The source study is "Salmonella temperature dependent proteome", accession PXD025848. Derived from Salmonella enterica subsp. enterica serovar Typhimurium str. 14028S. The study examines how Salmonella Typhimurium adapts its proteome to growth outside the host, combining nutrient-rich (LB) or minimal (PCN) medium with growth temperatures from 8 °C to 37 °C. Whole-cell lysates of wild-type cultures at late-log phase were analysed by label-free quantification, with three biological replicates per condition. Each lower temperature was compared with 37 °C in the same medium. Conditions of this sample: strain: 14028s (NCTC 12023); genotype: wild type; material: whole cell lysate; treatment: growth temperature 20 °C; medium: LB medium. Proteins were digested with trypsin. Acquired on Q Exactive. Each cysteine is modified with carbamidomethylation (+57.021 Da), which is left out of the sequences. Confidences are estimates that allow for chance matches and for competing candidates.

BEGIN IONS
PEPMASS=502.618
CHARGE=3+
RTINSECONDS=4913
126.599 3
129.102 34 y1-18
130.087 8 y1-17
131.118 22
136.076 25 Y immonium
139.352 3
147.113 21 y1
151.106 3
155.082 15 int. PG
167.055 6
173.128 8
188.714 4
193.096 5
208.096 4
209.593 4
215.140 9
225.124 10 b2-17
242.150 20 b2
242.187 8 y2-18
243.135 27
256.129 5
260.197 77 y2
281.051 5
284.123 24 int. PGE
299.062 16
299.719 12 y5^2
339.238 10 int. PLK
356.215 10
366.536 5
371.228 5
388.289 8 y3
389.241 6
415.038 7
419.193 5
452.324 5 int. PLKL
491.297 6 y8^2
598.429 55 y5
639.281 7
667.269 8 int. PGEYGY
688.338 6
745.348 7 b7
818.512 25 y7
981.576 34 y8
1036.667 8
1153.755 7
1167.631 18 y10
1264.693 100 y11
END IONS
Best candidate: IQPGEYGYPLKLK - 99%
Mods: none
Calculated mass: 1504.8290 Da
Measured neutral mass: 1504.832 Da
Order taken from the database: I1-Q2, G4-E5, P9-L10